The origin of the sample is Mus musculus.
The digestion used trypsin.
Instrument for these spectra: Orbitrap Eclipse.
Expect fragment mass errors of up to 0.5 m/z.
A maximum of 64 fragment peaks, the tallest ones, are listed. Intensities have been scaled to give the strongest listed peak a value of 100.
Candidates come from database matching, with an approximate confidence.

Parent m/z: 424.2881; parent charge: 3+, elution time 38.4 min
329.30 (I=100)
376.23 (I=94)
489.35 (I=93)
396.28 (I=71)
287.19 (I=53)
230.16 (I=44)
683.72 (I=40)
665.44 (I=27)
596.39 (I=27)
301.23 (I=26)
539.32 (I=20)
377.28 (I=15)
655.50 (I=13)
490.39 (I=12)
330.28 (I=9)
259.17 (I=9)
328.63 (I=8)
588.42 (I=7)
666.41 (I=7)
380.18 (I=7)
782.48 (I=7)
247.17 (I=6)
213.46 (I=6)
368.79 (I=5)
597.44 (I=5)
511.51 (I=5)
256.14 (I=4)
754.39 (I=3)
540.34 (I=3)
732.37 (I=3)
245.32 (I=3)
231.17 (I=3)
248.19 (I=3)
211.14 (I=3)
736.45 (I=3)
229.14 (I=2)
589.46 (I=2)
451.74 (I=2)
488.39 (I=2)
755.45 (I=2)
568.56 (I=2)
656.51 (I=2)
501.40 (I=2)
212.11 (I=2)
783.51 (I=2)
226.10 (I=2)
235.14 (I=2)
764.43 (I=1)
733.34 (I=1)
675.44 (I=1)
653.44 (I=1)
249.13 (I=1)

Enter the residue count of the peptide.
8 residues long.

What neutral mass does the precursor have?
The neutral mass is 1269.842 Da, from (m/z − 1.00728) × 3.

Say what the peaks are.
376.23 y1 +K(+229.16); 489.35 y2 +I; 245.32 y2²⁺; 588.42 y3 +V; 675.44 y4 +S; 329.30 b1 +(+229.16)-V; 539.32 b3 +PL; 596.39 b4 +G; 782.48 b6 +SV; 665.44 b5-H2O; 301.23 a1; 377.28 y1 M+1; 490.39 y2 M+1; 540.34 b3 M+1; 589.46 y3 M+1; 597.44 b4 M+1; 666.41 b5-H2O M+1; 783.51 b6 M+1

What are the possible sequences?
(+229.16)-VPLGSVIK(+229.16)
Confidence: 0.99